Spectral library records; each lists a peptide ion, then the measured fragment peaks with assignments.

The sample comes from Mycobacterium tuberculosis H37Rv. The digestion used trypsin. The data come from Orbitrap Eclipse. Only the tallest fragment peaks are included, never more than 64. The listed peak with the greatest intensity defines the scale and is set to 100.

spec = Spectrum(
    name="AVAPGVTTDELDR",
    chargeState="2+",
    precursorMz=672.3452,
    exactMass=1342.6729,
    Mz=np.array([124.163,127.087,133.065,141.102,143.118,155.081,169.098,171.113,175.119,199.181,201.123,217.082,226.119,226.155,227.176,229.119,242.151,245.077,254.150,297.193,325.189,326.183,330.192,331.235,337.188,342.203,343.210,355.200,358.162,370.144,373.136,403.231,428.212,457.225,471.246,474.251,532.274,533.764,542.769,543.263,545.185,551.775,571.273,573.320,587.294,647.302,688.348,745.368,748.349,849.396,856.405,873.427,928.425,948.464,984.464,1002.467,1005.486,1099.481,1100.473,1102.538,1117.494,1132.524,1173.573,1230.583]),
    relInt=np.array([3,4,4,4,22,23,3,20,22,58,5,5,5,3,14,6,8,11,15,6,6,9,3,3,4,18,33,4,5,4,5,5,3,4,4,18,13,3,6,3,3,65,3,33,9,10,9,55,22,65,10,31,5,14,6,25,44,3,9,51,100,3,11,9]),
    assignment=["","","","","a2","","","b2","y1","","","","internal-APG","","","","b3","","internal-PGV","","internal-VAPG","","","","","","","internal-PGVT","internal-DEL","","","y3","","","","","y4","","y10-H2O(2+)","y10-NH3(2+)","","y10(2+)","internal-PGVTTD","","y11(2+)","y5","","","y6","y7","","","","y8","","","y9","","","y10","","","y11",""]
)
P(correct): 99%

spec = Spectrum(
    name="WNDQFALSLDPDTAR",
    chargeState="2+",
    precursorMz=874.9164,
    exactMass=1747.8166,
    Mz=np.array([120.081,129.102,130.065,130.086,136.075,141.102,147.113,159.091,169.133,170.060,175.119,183.149,197.129,199.180,201.124,211.144,214.098,227.103,227.176,233.132,240.135,242.150,244.093,258.145,275.172,284.103,287.058,301.130,325.188,330.191,340.188,342.130,343.161,347.204,358.138,388.256,399.130,416.158,424.257,457.253,468.244,499.262,527.190,535.286,542.258,543.270,553.297,559.285,614.352,674.302,729.374,781.408,787.397,857.393,891.456,971.505,987.510,997.515,1058.546,1184.626,1205.614,1294.689,1394.745,1395.759]),
    relInt=np.array([6,10,4,4,8,5,7,24,4,7,17,7,5,19,5,4,5,8,8,10,6,8,10,6,5,12,6,4,11,54,4,4,6,30,6,8,9,8,5,8,5,4,4,5,6,4,5,100,35,5,5,5,5,8,4,6,13,6,12,5,10,5,4,5]),
    assignment=["imm(F)","","","","","","","imm(W)","","","y1","","","","internal-LS","","","","","","","","internal-DQ","","","b2-NH3","","b2","","","","","","y3","internal-NDQ","","b3-NH3","b3","","","","","b4-NH3","","y5-NH3","","","y5","","y6","","","y7","b7-H2O","","","y9","","y10","","y11","","",""]
)
P(correct): 99%